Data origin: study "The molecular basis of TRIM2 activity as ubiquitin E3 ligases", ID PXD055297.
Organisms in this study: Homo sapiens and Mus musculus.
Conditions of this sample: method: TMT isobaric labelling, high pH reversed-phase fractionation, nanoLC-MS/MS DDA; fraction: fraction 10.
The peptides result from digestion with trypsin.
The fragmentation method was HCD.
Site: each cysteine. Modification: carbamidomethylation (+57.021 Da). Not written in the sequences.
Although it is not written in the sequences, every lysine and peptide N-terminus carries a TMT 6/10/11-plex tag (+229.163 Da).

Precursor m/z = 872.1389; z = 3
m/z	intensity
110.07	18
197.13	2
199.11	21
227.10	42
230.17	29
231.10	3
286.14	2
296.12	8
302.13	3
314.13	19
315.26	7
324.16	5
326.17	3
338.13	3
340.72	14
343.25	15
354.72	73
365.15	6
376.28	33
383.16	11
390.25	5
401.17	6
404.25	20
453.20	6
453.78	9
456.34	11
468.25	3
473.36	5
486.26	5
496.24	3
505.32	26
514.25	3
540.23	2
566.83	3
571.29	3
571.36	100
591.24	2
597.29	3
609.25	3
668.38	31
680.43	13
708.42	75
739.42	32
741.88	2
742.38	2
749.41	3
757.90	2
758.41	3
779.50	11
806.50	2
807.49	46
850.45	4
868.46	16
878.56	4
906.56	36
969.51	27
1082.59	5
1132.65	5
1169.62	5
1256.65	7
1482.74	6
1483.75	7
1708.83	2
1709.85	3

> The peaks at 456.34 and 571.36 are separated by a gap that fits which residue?
The gap amounts to 115.02; the matching residue is aspartate (D) at residue mass 115.03.

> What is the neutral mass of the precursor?
2613.395 Da = 3 × (m/z − 1.00728).

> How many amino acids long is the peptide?
Peptide length = 19 residues.

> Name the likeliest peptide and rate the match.
IIDHVVPEPESSLTEAYEK
Conf.: confident, 99%
Also possible: none

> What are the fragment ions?
- y1, 376.28
- y2, 505.32
- y3, 668.38
- y4, 739.42
- y5, 868.46
- y6, 969.51
- y7, 1082.59
- y8, 1169.62
- y9, 1256.65
- y11, 1482.74
- y11++, 741.88
- b1, 343.25
- b2, 456.34
- b3, 571.36
- b4, 708.42
- b4++, 354.72
- b5, 807.49
- b5++, 404.25
- b6, 906.56
- b6++, 453.78
- b8, 1132.65
- b8++, 566.83
- y5-H2O, 850.45
- b12-H2O++, 757.90
- a1, 315.26
- a4, 680.43
- a5, 779.50
- a6, 878.56
- int VP, 197.13
- int PE-CO, 199.11
- int PE, 227.10
- int TE, 231.10
- int PES-H2O, 296.12
- int TEA, 302.13
- int PES, 314.13
- int PEP, 324.16
- int VPE, 326.17
- int PESS, 401.17
- int PEPE, 453.20
- int PESSL, 514.25
- int PEPES, 540.23
- imm H, 110.07
- cleaved tag, 230.17
- y11++ isotope, 742.38
- b12-H2O++ isotope, 758.41
- y11 isotope, 1483.75

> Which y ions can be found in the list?
y1, y2, y3, y4, y5, y6, y7, y8, y9 and y11.

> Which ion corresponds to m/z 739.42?
mz=739.42; ion=y4; description=the last 4 residues (AYEK), charge 1+

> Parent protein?
Dihydropyrimidinase-related protein 3 (DPYSL3, Q14195, Homo sapiens), residues 104 to 122 (not unique: other genes encoding it, 1).